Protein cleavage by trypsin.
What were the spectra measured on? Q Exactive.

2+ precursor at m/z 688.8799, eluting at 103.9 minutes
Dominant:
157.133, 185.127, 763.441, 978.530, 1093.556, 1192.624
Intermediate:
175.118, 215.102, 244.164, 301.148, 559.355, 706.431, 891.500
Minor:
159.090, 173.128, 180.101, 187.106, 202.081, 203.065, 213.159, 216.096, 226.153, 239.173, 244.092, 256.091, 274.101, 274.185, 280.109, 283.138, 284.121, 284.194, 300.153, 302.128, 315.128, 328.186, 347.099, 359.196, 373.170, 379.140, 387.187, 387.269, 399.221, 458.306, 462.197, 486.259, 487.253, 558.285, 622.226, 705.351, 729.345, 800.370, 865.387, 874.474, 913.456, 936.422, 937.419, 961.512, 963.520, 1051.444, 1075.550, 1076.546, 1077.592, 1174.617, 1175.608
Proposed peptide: AIVDSQGFTALVR
Confidence: 0.99
PTMs: none; Chemical formula: C61H101N17O19; Calculated mass: 1375.7460 Da; Share of listed intensity explained: 70%; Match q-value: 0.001; Order taken from the database: A1-I2, G7-F8
Labelled peaks: 157.13 = a2 | 175.12 = y1 | 185.13 = b2 | 187.11 = int VD-CO | 203.07 = int DS | 213.16 = int IV | 215.10 = int VD | 216.10 = int SQ | 274.19 = y2 | 284.19 = b3 | 328.19 = int IVD | 387.27 = y3 | 399.22 = b4 | 458.31 = y4 | 559.36 = y5 | 763.44 = y7 | 874.47 = y8-NH3 | 891.50 = y8 | 961.51 = y9-NH3 | 978.53 = y9 | 1075.55 = y10-H2O | 1093.56 = y10 | 1174.62 = y11-H2O | 1175.61 = y11-NH3 | 1192.62 = y11